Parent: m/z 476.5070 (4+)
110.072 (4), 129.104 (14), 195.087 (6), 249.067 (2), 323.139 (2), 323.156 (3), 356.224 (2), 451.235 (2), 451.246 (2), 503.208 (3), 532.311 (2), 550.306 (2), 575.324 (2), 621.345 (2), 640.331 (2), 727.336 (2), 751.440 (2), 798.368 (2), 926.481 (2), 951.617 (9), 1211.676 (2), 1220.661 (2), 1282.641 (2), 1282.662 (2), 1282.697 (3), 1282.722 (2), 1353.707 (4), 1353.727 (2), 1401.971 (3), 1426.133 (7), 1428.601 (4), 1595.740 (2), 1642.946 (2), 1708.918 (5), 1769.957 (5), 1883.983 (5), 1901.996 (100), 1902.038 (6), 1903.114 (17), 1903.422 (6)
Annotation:
ion	m/z
y(2)	249.067
y(6)	727.336
y(7)	798.368
y(12)	1282.662
y(13)	1353.707
y(17)	1708.918
b(2)	195.087
b(5)	451.246
b(6)	550.306
b(7)	621.345
b(18)	1769.957
imm. H	110.072
Candidate: GHGAKVAAALTKAVEHLDD, probability 90%
PTMs: none
Molecular formula: C82H135N25O27
Monoisotopic mass: 1901.9959 Da
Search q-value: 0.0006
Protein: Hemoglobin subunit alpha (HBA, P01966)
Position in protein: 58-76
Organism: Bos taurus
Measured neutral mass: 1901.999 Da
Residues the ladder does not order: G1-H2, G3-K5, A8-K12, V14-L17

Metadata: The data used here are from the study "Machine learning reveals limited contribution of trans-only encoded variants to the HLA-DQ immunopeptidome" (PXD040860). The sample was taken from Homo sapiens. Sample details: run type: fraction series; strain: IHW09090; material: HLA-homozygous B lymphoblastoid cells; medium: RPMI with 15% fetal bovine serum and sodium pyruvate; extract: HLA-DQ-bound peptides (SPVL3 antibody affinity eluate); fraction: RP-HPLC fraction 22. Protease treatment was omitted before the peptides were measured. Instrument used: TripleTOF 5600.